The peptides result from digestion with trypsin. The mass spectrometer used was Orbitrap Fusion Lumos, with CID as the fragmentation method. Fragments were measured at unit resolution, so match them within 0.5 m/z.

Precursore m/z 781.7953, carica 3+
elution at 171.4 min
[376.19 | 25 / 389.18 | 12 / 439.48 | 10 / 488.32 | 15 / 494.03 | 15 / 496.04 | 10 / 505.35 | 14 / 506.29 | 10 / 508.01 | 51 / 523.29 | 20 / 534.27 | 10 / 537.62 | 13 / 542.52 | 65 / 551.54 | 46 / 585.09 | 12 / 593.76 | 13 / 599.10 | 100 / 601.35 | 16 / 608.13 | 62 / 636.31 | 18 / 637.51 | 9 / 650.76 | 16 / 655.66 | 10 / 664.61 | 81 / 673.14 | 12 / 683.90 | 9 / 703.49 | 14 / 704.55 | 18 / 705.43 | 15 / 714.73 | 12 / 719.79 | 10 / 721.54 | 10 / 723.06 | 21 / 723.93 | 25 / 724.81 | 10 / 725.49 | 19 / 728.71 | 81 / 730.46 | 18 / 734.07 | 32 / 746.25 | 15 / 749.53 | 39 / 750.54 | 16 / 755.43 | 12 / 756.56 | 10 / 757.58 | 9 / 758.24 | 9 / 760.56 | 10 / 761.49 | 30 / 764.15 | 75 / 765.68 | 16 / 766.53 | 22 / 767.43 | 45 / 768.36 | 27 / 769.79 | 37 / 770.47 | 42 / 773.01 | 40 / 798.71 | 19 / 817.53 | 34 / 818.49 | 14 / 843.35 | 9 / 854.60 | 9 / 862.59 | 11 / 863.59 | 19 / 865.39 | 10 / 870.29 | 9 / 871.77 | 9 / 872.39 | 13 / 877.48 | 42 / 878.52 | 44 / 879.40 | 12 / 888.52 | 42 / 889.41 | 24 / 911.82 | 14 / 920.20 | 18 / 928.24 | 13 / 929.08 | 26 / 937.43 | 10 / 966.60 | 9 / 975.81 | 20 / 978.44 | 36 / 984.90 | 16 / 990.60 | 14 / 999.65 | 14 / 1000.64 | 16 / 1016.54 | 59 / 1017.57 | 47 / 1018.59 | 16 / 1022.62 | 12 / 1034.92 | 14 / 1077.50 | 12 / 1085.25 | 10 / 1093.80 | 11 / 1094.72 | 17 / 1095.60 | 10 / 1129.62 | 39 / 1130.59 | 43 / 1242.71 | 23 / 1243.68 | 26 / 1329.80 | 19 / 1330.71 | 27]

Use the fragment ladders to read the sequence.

Precursor m/z = 781.7953, charge = 3+, neutral mass = 2342.364 Da.

Series: y; read from: C-terminus; start: water plus a proton (19.018):
y(n) 389.18: +370.16 = a stretch of undetermined residues
y(n) 488.32: +99.14 = V
y(n) 601.35: +113.03 = L/I
y(n) 730.46: +129.11 = E
y(n) 817.53: +87.07 = S
y(n) 888.52: +70.99 = A
y(n) 1016.54: +128.02 = Q
y(n) 1129.62: +113.08 = L/I
y(n) 1242.71: +113.09 = L/I
y(n) 1329.80: +87.09 = S
Taking the last y ion from MH+ leaves 1013.57 = a stretch of undetermined residues

Series: b; read from: N-terminus; start: a proton (1.007):
b(n) 523.29: +522.28 = tentatively H + R, after taking off the terminal +229.16, order unknown
b(n) 636.31: +113.02 = L/I
b(n) 749.53: +113.22 = L/I
b(n) 877.48: +127.95 = Q

From b 877.48, y 1329.80 and the neutral mass: 137.10 = H

So far the sequence reads <522.28>LLQHSLLQASELV<370.16>, with masses in place of the unread parts. I and L are not distinguished.

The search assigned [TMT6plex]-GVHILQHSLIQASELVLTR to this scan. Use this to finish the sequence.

522.28: [TMT6plex]-GVH, 522.312 by calculation
370.16: LTR, 370.233 by calculation
Total: 2342.364 Da calculated, 2342.364 Da from the precursor.

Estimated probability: 99%
Matched peaks:
m/z 389.18: y3+
m/z 439.48: b6++
m/z 488.32: y4+
m/z 508.01: b7++
m/z 523.29: b3+
m/z 551.54: b8++
m/z 601.35: y5+
m/z 608.13: b9++
m/z 636.31: b4+
m/z 637.51: b4+ iso1
m/z 664.61: b10++
m/z 728.71: b11++
m/z 730.46: y6+
m/z 734.07: y13++
m/z 749.53: b5+
m/z 750.54: b5+ iso1
m/z 764.15: b12++
m/z 817.53: y7+
m/z 818.49: y7+ iso1
m/z 854.60: y15++
m/z 877.48: b6+
m/z 888.52: y8+
m/z 889.41: y8+ iso1
m/z 978.44: b16++
m/z 1016.54: y9+
m/z 1017.57: y9+ iso1
m/z 1085.25: b18++
m/z 1129.62: y10+
m/z 1242.71: y11+
m/z 1329.80: y12+